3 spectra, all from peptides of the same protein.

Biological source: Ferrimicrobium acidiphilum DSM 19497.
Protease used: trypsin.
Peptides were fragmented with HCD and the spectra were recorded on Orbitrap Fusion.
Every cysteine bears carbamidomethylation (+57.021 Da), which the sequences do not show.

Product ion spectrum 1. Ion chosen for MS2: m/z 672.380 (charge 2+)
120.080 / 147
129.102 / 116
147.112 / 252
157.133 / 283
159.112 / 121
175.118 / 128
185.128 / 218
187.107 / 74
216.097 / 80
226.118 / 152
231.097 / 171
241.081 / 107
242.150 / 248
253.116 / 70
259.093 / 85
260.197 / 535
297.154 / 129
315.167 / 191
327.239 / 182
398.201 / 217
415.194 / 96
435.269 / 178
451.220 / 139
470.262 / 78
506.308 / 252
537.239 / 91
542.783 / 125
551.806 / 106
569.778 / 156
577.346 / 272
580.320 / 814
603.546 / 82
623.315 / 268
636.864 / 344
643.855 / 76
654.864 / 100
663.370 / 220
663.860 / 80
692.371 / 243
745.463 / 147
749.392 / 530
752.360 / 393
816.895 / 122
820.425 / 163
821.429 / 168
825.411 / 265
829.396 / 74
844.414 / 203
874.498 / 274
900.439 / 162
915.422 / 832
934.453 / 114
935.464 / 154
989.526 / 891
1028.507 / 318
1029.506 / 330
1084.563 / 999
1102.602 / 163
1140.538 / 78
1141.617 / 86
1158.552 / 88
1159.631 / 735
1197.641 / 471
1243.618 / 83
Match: ALGIDESRLEIK (0.99)
Assignments:
m/z 129.102: y1-H2O
m/z 147.112: y1
m/z 157.133: a2
m/z 185.128: b2
m/z 242.150: b3
m/z 260.197: y2
m/z 470.262: b5
m/z 542.783: b10(2+)
m/z 551.806: y9(2+)
m/z 580.320: y10(2+)
m/z 636.864: y11(2+)
m/z 663.370: precursor-H2O(2+)
m/z 663.860: precursor-NH3(2+)
m/z 745.463: y6
m/z 825.411: b8-NH3
m/z 874.498: y7
m/z 989.526: y8
m/z 1084.563: b10
m/z 1102.602: y9
m/z 1141.617: y10-H2O
m/z 1159.631: y10
m/z 1197.641: b11

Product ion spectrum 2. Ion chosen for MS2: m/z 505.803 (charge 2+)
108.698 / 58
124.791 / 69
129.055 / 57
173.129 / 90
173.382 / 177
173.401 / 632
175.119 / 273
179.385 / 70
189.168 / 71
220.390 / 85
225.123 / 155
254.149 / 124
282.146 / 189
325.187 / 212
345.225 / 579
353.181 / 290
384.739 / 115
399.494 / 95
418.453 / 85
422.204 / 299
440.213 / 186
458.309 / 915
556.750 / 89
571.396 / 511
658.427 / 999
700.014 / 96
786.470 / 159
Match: (pyro)-QLGASIIAVR (0.99)
Assignments:
m/z 175.119: y1
m/z 225.123: b2
m/z 254.149: a3
m/z 282.146: b3
m/z 325.187: a4
m/z 345.225: y3
m/z 353.181: b4
m/z 384.739: y8-H2O(2+)
m/z 422.204: b5-H2O
m/z 440.213: b5
m/z 458.309: y4
m/z 571.396: y5
m/z 658.427: y6

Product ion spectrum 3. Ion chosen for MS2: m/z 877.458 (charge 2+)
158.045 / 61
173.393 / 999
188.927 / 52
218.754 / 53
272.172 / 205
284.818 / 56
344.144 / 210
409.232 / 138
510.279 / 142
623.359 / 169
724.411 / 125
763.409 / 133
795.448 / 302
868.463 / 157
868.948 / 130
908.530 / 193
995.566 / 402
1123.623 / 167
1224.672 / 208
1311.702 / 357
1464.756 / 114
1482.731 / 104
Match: VEDVSTQSLATLTHPR (0.99)
Assignments:
m/z 272.172: y2
m/z 344.144: b3
m/z 409.232: y3
m/z 510.279: y4
m/z 623.359: y5
m/z 724.411: y6
m/z 763.409: y14(2+)
m/z 795.448: y7
m/z 868.948: precursor-NH3(2+)
m/z 908.530: y8
m/z 995.566: y9
m/z 1123.623: y10
m/z 1224.672: y11
m/z 1311.702: y12
m/z 1482.731: b14

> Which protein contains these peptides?
Arginine--tRNA ligase (argS, A0A0D8FYN6).

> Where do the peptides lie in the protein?
QLGASIIAVR (176-185), ALGIDESRLEIK (339-350), VEDVSTQSLATLTHPR (441-456).

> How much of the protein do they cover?
Together they cover 38 out of 540 residues (7%).